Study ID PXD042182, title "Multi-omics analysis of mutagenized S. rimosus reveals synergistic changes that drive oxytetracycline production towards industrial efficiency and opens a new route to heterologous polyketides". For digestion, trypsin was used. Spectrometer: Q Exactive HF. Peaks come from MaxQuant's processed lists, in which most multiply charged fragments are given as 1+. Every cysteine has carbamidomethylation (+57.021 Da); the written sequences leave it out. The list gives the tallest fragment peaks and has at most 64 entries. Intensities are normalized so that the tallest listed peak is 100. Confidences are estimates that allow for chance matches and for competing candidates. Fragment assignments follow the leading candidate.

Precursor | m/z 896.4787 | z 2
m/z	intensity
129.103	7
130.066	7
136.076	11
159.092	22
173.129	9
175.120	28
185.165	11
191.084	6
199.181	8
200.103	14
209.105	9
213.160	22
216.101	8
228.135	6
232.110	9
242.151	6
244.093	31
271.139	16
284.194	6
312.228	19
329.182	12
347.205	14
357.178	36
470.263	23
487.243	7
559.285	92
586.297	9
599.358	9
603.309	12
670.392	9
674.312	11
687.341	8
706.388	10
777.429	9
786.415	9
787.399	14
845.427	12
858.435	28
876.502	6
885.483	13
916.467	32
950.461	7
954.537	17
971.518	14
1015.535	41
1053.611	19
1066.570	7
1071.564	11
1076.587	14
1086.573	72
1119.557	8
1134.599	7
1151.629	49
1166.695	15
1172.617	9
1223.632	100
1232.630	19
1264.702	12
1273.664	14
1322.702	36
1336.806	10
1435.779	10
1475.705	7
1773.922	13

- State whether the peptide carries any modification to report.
  No modification to report.

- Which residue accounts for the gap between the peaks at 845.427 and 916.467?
  Observed difference: 71.040. Matching residue: alanine (A). Residue mass: 71.037.

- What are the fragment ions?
  immonium W 159.092, y1 175.120, internal LV-CO 185.165, internal HA 209.105, internal LV 213.160, a3 216.101, internal AGL 242.151, b3 244.093, a4 329.182, b4 357.178, b5 470.263, y4 603.309, b7 706.388, b8 777.429, y6 845.427, b9 876.502, y7 916.467, y8 1015.535, y9 1086.573, y10 1223.632, y11 1322.702, y12 1435.779

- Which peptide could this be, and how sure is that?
  1. DAGLLVHAVALENWQR	very strong

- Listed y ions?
  y1, y4, y6, y7, y8, y9, y10, y11 and y12.

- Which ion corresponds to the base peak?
  Identity of m/z 1223.632: y10 - the last 10 residues (HAVALENWQR), charge 1+.

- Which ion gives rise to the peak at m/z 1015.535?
  m/z 1015.535 is assigned as y8, that is, the last 8 residues (VALENWQR), charge 1+.